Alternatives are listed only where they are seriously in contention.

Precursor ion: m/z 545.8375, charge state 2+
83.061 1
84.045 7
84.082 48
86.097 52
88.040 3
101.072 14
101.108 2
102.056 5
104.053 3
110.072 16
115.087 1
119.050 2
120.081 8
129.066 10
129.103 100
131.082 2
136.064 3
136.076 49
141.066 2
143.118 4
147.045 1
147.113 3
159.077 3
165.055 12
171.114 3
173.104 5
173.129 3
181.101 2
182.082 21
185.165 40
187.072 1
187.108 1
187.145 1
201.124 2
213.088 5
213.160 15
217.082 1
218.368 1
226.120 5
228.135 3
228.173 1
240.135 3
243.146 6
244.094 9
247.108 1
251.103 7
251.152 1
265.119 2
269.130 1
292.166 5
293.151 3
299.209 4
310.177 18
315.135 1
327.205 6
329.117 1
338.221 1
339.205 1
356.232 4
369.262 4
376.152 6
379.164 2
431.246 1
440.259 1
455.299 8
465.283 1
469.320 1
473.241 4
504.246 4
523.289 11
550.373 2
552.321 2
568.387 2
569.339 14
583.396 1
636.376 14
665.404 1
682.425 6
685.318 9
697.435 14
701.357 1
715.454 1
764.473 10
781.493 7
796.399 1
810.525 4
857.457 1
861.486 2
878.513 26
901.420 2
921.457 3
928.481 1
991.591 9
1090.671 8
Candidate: VLNKLGGVKY, 99%
PTMs: none
Monoisotopic mass: 1089.6546 Da
Bonds covered: 8 of 9
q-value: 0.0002
Protein match: Copper transport protein ATOX1 (ATOX1, O00244)
Residues: 22-31
Taxon: Homo sapiens
Annotation: 182.082: y1 +Y; 310.177: y2 +K; 523.289: y5 +GGV; 636.376: y6 +L; 764.473: y7 +K; 878.513: y8 +N; 991.591: y9 +L; 213.160: b2 +VL; 327.205: b3 +N; 455.299: b4 +K; 568.387: b5 +L; 682.425: b7 +GG; 781.493: b8 +V; 292.166: y2-H2O; 293.151: y2-NH3; 861.486: y8-NH3; 431.246: y8-NH3++; 550.373: b5-H2O; 665.404: b7-NH3; 185.165: a2; 299.209: a3; 1090.671: prec; 143.118: internal LG-CO; 171.114: internal LG; 228.135: internal LN; 228.173: internal VK; 243.146: internal NK; 356.232: internal LNK; 84.082: immonium K-NH3; 86.097: immonium L/I; 101.108: immonium K; 136.076: immonium Y

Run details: The sample comes from Homo sapiens. Experimental condition: extract: MHC class I immunoprecipitated peptides. No protease was added before measurement. Analysis was carried out on orbitrap.